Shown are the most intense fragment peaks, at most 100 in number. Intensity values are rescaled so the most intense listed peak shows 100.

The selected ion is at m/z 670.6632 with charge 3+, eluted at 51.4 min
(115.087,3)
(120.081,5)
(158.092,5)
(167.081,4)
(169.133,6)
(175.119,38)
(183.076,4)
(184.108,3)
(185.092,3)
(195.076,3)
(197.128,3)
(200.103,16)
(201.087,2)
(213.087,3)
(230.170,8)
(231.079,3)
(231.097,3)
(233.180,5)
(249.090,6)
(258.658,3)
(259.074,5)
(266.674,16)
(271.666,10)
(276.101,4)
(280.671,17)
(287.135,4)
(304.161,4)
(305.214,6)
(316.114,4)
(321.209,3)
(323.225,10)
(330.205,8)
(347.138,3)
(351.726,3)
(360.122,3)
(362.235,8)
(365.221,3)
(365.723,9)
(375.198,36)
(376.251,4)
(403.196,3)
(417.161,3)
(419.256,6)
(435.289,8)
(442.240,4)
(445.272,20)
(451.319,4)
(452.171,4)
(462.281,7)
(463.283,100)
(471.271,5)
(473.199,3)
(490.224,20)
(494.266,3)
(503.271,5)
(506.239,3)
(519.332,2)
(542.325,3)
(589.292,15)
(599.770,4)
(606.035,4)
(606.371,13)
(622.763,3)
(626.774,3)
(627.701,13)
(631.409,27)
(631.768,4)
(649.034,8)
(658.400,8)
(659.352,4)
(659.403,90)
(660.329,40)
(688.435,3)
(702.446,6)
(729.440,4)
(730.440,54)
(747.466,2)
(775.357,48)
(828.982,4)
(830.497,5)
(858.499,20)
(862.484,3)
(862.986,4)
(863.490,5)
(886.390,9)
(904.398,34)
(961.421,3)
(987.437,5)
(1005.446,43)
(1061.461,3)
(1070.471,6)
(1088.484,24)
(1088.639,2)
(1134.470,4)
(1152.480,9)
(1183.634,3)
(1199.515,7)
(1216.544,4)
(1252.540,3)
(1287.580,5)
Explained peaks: {"175.119": "y1", "304.161": "y2", "375.198": "y3", "490.224": "y4", "589.292": "y5", "660.329": "y6", "775.357": "y7", "904.398": "y8", "1005.446": "y9", "1152.480": "y10", "362.235": "b1", "463.283": "b2", "659.403": "b4", "730.440": "b5", "858.499": "b6", "158.092": "y1-NH3", "287.135": "y2-NH3", "473.199": "y4-NH3", "886.390": "y8-H2O", "987.437": "y9-H2O", "1088.484": "y10-CH4SO", "1134.470": "y10-H2O", "1216.544": "y11-CH4SO", "631.768": "y11-H2O^2", "1287.580": "y12-CH4SO", "445.272": "b2-H2O", "542.325": "b3-H2O", "435.289": "a2", "631.409": "a4", "702.446": "a5", "169.133": "internal PV-CO", "183.076": "internal AE-H2O", "197.128": "internal PV", "200.103": "internal AQ", "201.087": "internal AE", "213.087": "internal TE-H2O", "231.079": "internal M(ox)T-H2O", "231.097": "internal TE", "249.090": "internal M(ox)T", "276.101": "internal QM(ox)", "316.114": "internal EDA", "347.138": "internal AQM(ox)", "417.161": "internal TEDA", "305.214": "cleaved tag"}
Match: (tmtpro)-GTPVAQM(ox)TEDAVDAER
Certainty: 99%
Molecular formula: C76[13C]7H137N21[15N]2O32S
Error: -0.9 ppm
Share of listed intensity explained: 73%
Protein: Complement C3 (C3, P01024)
Position in protein: 984-999
Specificity: one end was not made by the enzyme
Order not shown by the fragments: P3-V4

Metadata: Species of origin: Homo sapiens. Enzyme used for proteolysis: trypsin. Instrument used: Orbitrap Exploris 480. Fragmentation used: HCD.